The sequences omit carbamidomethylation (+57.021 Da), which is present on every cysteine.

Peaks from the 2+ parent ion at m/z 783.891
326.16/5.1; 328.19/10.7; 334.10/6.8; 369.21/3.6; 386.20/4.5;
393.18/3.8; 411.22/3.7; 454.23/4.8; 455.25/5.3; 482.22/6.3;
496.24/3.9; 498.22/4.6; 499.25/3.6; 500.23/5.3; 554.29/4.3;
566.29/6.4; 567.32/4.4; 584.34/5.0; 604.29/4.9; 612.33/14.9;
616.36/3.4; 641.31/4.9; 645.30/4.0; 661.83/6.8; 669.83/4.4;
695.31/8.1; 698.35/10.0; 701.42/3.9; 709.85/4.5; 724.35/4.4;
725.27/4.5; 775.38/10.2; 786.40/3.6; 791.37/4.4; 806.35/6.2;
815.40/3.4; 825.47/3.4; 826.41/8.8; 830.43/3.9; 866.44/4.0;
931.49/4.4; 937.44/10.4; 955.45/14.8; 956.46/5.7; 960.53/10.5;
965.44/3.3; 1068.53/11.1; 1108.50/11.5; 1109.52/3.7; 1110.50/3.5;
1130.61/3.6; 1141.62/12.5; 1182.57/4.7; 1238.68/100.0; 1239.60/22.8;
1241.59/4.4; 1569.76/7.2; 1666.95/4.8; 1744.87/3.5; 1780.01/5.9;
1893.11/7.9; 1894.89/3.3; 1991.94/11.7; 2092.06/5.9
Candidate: DLVGNIEQNEHSVI 99%
Mods: none
Monoisotopic mass: 1565.7686 Da
Explained intensity: 30%
Protein: Macrophage mannose receptor 1 (MRC1, P22897)
Location: 1443-1456
Measured neutral mass: 1565.767 Da
Residues whose order the peaks leave open: D1-L2, N9-I14
What each peak is:
1239.60 y11
612.33 b6
955.45 y8
1068.53 y9
328.19 b3
937.44 y8-H2O
775.38 prec-NH3^2
698.35 y6
826.41 y7
566.29 y5-H2O
482.22 b5-NH3
584.34 a6
1182.57 y10
669.83 y12^2
724.35 b7-NH3
499.25 b5

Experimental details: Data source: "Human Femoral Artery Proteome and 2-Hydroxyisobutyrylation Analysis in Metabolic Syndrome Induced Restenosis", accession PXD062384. This sample is of Homo sapiens origin. Proteins were proteolysed with trypsin. Acquisition instrument: timsTOF Pro. Processing: isotope clusters collapsed and converted to charge 1; other peaks left as measured.